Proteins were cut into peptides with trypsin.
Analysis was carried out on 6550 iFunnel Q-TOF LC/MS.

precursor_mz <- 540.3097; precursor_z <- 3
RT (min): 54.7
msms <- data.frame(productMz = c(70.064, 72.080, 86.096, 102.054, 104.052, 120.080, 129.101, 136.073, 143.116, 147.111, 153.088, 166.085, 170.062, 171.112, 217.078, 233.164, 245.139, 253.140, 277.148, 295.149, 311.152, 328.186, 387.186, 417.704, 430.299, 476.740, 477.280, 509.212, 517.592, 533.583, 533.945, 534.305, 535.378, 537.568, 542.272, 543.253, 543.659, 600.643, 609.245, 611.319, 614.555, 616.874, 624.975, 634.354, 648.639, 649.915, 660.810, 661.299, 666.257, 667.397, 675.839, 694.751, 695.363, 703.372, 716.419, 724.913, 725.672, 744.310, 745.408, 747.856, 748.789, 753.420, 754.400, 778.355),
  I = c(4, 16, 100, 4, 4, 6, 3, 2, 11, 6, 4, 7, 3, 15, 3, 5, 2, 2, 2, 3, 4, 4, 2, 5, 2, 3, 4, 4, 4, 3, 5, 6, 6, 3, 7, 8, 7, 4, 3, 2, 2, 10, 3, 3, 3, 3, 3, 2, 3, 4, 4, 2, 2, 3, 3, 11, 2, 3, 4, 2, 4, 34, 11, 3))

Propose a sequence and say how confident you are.
LGDTPHLNDIIGIIK
How sure: 0.99

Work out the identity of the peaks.
147.111 (y1); 430.299 (y4); 616.874 (y11++); 667.397 (y12++); 724.913 (y13++); 753.420 (y14++); 171.112 (b2); 387.186 (b4); 311.152 (b6++); 129.101 (y1-H2O); 143.116 (a2); 534.305 (parent-H2O+++); 70.064 (immonium P); 86.096 (immonium L/I)